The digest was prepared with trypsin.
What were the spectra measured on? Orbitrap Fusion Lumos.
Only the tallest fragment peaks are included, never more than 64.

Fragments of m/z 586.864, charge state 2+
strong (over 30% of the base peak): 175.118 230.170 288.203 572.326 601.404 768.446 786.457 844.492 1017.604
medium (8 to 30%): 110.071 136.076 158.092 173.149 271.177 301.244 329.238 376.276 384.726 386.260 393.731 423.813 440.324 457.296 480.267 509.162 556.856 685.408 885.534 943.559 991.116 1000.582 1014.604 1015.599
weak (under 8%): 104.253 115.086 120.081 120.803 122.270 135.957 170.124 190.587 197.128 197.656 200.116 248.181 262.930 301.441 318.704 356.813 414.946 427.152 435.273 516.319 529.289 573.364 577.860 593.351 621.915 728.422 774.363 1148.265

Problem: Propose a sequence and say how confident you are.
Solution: (tmt)-VGADITVLR
Confidence: almost certain, 99%

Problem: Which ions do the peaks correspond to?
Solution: 230.17 is whole tag | 572.33 is b4 | 601.40 is y5 | 175.12 is y1 | 786.46 is b6 | 288.20 is y2 | 768.45 is b6-H2O | 844.49 is y8 | 685.41 is b5 | 301.24 is a1 | 271.18 is y2-NH3 | 329.24 is b1 | 885.53 is b7 | 386.26 is b2 | 158.09 is y1-NH3 | 457.30 is b3 | 577.86 is precursor-H2O++

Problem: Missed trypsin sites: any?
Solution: No, none.

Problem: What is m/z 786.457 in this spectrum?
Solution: m/z 786.457, ion b6, the first 6 residues (VGADIT), charge 1+.

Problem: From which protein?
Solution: GTP-binding protein 2 (GTPBP2, A0A8C0MU62), residues 134 to 142.